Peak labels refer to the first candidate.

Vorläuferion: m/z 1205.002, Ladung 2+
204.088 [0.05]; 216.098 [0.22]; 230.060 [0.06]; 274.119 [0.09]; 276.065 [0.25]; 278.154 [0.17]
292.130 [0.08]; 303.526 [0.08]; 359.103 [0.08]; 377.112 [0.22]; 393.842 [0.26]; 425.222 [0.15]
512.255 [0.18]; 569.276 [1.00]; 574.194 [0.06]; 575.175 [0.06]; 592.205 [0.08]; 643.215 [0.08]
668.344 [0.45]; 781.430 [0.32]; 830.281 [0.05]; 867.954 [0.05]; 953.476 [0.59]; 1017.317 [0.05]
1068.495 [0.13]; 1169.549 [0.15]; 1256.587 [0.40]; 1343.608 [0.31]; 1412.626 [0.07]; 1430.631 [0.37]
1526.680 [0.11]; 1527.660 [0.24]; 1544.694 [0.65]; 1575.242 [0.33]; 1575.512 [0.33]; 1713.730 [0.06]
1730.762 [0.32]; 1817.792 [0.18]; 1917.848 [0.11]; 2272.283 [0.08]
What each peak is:
216.098: int(TN)
274.119: int(SW)
276.065: b2
278.154: y2
292.130: int(GSF)
359.103: b3-H2O
377.112: b3
425.222: y3
512.255: y4
569.276: y5
574.194: b5-H2O
575.175: b5-NH3
592.205: b5
668.344: y6
781.430: y7
953.476: y9
1068.495: y10
1169.549: y11
1256.587: y12
1343.608: y13
1412.626: y14-H2O
1430.631: y14
1526.680: y15-H2O
1527.660: y15-NH3
1544.694: y15
1713.730: y16-NH3
1730.762: y16
1817.792: y17
Sequence: C(cam)DTNTSWNSSSTDGDLVGSFMK
Est. probability: 99%
Modified residues: carbamidomethylation on C1
Intensity explained: 82%
Bond coverage: 17 of 21
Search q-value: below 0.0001
Source protein: Aha1_N domain-containing protein (G4V7D8)
Residues: 120-141
Organism: Schistosoma mansoni
Observed mass: 2407.989 Da
Stretches of unproven order: C1-D2, N4-T5, G14-D15, M21-K22

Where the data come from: The sample was prepared from Schistosoma mansoni. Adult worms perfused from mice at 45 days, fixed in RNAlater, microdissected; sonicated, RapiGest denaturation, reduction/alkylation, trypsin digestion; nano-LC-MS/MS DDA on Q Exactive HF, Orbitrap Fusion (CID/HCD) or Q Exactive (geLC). The digest was prepared with trypsin.